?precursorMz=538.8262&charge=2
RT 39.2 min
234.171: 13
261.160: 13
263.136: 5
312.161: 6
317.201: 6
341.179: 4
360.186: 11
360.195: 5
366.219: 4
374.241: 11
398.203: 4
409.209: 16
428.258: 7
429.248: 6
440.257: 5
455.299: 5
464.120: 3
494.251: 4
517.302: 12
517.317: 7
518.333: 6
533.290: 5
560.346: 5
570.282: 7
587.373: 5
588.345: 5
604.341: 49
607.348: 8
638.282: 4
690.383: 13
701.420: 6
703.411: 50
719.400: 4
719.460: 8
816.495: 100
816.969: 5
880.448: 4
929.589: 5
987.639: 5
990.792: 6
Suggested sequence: FILVSSLAAR 99%
Mods: none; Formula: C50H85N13O13; Precursor mass error: -1.1 ppm; Share of listed intensity explained: 56%; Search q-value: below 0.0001; Protein match: Ceramide reductase (cerR, A0A0H3C8X7); Position in protein: 111-120; Organism: Caulobacter vibrioides
Peak annotations: 517.302 y5, 604.341 y6, 703.411 y7, 816.495 y8, 929.589 y9, 261.160 b2, 374.241 b3, 560.346 b5, 455.299 b4-H2O

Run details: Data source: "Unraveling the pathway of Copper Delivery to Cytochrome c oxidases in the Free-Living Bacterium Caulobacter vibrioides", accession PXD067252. The material is from Caulobacter vibrioides NA1000. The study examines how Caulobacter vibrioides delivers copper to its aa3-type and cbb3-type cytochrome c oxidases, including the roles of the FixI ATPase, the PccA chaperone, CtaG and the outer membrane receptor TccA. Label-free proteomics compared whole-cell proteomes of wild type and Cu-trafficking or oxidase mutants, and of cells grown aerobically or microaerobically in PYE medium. Proteins were digested with trypsin. The instrument was timsTOF Pro.